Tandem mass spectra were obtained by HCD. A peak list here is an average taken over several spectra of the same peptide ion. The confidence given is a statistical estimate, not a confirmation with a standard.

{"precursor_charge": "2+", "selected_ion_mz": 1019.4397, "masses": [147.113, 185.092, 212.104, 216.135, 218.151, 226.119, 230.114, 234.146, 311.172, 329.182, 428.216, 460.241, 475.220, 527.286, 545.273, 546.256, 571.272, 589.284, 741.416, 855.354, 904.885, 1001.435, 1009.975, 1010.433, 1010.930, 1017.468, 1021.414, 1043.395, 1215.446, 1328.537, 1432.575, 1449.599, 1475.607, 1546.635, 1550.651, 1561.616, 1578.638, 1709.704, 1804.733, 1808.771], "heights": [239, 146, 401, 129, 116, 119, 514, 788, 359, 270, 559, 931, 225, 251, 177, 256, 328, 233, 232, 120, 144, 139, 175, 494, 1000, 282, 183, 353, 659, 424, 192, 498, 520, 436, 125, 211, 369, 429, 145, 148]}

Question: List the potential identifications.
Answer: QTVYAFLGDGEMDEPESK plus a sodium ion in place of a proton (+21.982 Da), site not determined
Probability: 99%

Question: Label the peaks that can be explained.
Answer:
- 147.113: y1
- 212.104: b2-H2O
- 216.135: y2-H2O
- 230.114: b2
- 234.146: y2
- 311.172: b3-H2O
- 329.182: b3
- 460.241: y4
- 475.220: b4-NH3
- 545.273: b5-H2O
- 546.256: b5-NH3
- 571.272: y5-H2O
- 589.284: y5
- 855.354: y15^2+
- 904.885: y16^2+
- 1010.433: parent-H2O^2+
- 1010.930: parent-NH3^2+
- 1017.468: b9
- 1021.414: y9
- 1215.446: y11
- 1328.537: y12
- 1432.575: b13-NH3
- 1449.599: b13
- 1475.607: y13
- 1546.635: y14
- 1550.651: a14
- 1561.616: b14-NH3
- 1578.638: b14
- 1709.704: y15
- 1804.733: b16
- 1808.771: y16

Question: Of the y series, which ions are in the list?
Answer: y1, y2, y4, y5, y9, y11, y12, y13, y14, y15 and y16.

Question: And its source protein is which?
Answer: Pyruvate dehydrogenase E1 component (aceE, P0AFG8), residues 223 to 240.

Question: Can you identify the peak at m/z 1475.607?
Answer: m/z 1475.607 is labelled y13, which refers to the last 13 residues (FLGDGEMDEPESK), charge 1+.